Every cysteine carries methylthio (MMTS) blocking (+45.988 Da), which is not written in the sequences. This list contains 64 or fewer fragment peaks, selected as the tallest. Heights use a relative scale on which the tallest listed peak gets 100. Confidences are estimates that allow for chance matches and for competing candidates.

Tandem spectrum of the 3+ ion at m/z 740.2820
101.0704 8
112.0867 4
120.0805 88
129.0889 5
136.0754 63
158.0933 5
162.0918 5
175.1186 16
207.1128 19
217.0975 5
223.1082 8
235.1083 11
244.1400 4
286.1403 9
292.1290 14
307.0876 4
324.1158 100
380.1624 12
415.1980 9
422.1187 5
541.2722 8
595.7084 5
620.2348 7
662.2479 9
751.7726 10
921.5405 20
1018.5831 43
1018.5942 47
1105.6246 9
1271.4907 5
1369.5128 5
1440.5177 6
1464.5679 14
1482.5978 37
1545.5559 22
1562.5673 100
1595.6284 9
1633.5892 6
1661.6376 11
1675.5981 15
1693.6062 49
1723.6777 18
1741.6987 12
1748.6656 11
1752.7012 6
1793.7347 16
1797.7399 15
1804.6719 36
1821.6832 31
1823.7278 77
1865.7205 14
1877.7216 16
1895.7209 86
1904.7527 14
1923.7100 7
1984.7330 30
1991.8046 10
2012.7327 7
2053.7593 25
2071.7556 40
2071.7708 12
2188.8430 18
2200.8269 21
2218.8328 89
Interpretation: FSYQMPGGCYHILAQDCR + a calcium ion in place of two protons (+37.947 Da) (site open) (confidence 40%)
Observed mass: 2217.824 Da
What each peak is:
- 324.1158: y2
- 1562.5673: y13
- 2218.8328: prec
- 120.0805: F immonium
- 1895.7209: b16
- 136.0754: Y immonium
- 1693.6062: y14
- 2071.7556: y17
- 1984.7330: y16
- 2053.7593: y17-H2O
- 207.1128: a2
- 175.1186: y1
- 1877.7216: b16-H2O
- 1675.5981: y14-H2O
- 292.1290: internal YQ
- 380.1624: b3-H2O
- 235.1083: b2
- 662.2479: y16+++
- 101.0704: Q immonium
- 158.0933: y1-NH3
- 217.0975: b2-H2O
- 307.0876: y2-NH3
- 112.0867: R-NH3 immonium

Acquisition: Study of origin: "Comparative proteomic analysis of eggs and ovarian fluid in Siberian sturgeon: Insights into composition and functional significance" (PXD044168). Species: Acipenser baerii. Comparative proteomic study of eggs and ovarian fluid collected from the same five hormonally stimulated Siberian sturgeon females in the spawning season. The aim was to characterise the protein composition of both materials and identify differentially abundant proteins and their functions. Cleaved with trypsin. Spectra were acquired on Orbitrap Exploris 480.